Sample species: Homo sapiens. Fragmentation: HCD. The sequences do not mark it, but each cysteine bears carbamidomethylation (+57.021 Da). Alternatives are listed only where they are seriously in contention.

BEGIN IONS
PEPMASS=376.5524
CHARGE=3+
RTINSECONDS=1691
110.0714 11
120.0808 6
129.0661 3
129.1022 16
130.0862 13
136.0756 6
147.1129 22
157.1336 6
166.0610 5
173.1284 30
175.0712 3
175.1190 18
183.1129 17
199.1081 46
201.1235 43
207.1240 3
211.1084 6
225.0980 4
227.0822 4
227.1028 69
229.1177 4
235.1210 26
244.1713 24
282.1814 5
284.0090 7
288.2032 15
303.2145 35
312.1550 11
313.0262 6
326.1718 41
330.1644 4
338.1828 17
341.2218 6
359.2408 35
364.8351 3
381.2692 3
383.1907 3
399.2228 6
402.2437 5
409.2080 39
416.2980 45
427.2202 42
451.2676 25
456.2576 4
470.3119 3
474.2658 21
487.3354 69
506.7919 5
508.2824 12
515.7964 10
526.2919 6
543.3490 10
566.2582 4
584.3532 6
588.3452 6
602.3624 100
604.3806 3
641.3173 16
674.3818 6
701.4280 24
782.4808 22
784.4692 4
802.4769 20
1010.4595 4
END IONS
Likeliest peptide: PEVTVDALRK
Reliability: 99%
Modifications: none | Molecular formula: C49H86N14O16 | Monoisotopic mass: 1126.6346 Da | Precursor error: +0.7 ppm | Matched intensity: 73% | Bonds covered: 9 of 9 | Protein's organism: Homo sapiens | Measured neutral mass: 1126.635 Da
Ions assigned:
129.1022,y1-H2O
130.0862,y1-NH3
147.1129,y1
173.1284,int(VT-CO)
183.1129,int(VT-H2O)
199.1081,a2
201.1235,int(VT)
211.1084,int(EV-H2O)
227.1028,b2
229.1177,int(EV)
244.1713,y4 2+
303.2145,y2
312.1550,int(EVT-H2O)
326.1718,b3
330.1644,int(EVT)
399.2228,a4
409.2080,b4-H2O
416.2980,y3
427.2202,b4
456.2576,int(DALR)
470.3119,y4-NH3
487.3354,y4
506.7919,y9-H2O 2+
508.2824,b5-H2O
515.7964,y9 2+
526.2919,b5
584.3532,y5-H2O
602.3624,y5
641.3173,b6
701.4280,y6
784.4692,y7-H2O
802.4769,y7